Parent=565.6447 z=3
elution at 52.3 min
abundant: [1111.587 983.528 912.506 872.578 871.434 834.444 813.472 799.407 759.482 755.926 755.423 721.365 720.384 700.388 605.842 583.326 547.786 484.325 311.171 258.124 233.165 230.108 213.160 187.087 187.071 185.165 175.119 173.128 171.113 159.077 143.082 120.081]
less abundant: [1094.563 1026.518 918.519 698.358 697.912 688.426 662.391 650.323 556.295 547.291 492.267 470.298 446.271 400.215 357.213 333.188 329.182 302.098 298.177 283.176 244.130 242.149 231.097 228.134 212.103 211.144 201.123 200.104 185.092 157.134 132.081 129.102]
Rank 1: AALGATVQAITDHLSAR
Posterior probability: 99%
Precursor mass error: +0.7 ppm | Share of listed intensity explained: 29% | Backbone bonds with an ion: 10 of 16 | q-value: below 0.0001 | Source protein: NADPH-dependent FMN reductase (FRAAL5564, Q0REB3) | Position in protein: 167-183 | Observed mass: 1693.912 Da | Order not fixed by the main ion series: G4-V7, A9-I10, S15-A16
Ions assigned: {"y1": 175.119, "y3": 333.188, "y4": 446.271, "y5": 583.326, "y6": 698.358, "y7": 799.407, "y9": 983.528, "y9 2+": 492.267, "y10": 1111.587, "y10 2+": 556.295, "y14 2+": 720.384, "b2": 143.082, "y10-H2O 2+": 547.291, "y10-NH3 2+": 547.786, "int(ALG)": 242.149, "int(TVQ-H2O)": 311.171, "int(TVQ)": 329.182}

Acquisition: Taxonomy: Frankia alni ACN14a. Experimental condition: strain: ACN14a. Protein digestion was performed with trypsin. MS instrument: Q Exactive.